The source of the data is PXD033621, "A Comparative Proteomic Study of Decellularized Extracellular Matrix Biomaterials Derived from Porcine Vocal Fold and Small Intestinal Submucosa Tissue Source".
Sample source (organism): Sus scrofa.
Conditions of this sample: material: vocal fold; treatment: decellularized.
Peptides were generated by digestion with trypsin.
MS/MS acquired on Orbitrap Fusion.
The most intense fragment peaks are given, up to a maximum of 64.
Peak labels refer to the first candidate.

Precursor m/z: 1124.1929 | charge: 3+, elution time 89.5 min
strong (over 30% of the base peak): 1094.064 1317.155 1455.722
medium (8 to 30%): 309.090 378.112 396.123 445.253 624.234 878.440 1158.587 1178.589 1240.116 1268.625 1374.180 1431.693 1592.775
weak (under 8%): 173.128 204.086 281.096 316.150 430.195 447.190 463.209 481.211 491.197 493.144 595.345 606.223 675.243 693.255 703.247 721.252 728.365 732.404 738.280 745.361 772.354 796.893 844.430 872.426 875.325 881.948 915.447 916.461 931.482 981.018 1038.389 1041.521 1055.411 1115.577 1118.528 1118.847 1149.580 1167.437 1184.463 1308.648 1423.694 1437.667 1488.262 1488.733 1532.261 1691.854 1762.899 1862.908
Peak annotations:
281.096: a2
309.090: b2
316.150: int. SID
378.112: b3-H2O
396.123: b3
430.195: int. SIDN
445.253: y4
447.190: int. PGYE
491.197: b4-H2O
595.345: int. PEVVAV
606.223: b5-H2O
624.234: b5
721.252: b6-NH3
728.365: y16 2+
738.280: b6
745.361: y8
796.893: y17 2+
844.430: y9
875.325: b8-NH3
881.948: y19 2+
931.482: y20 2+
981.018: y21 2+
1038.389: b9-NH3
1055.411: b9
1094.064: y23 2+
1115.577: y12
1118.528: precursor-NH3 3+
1149.580: y24-H2O 2+
1158.587: y24 2+
1167.437: b10-NH3
1184.463: b10
1240.116: y25 2+
1268.625: y26 2+
1308.648: y27-NH3 2+
1317.155: y27 2+
1374.180: y28 2+
1431.693: y29 2+
1455.722: y16
1592.775: y17
1691.854: y18
1762.899: y19
Ranked matches:
  C[Carboxymethyl]FSIDNPGYEPEVVAVHPGGETVAVGGADGNVR (secure, 99%)
Formula: C145H220N40O51S
Calculated mass: 3369.5572 Da
Precursor mass error: -0.1 ppm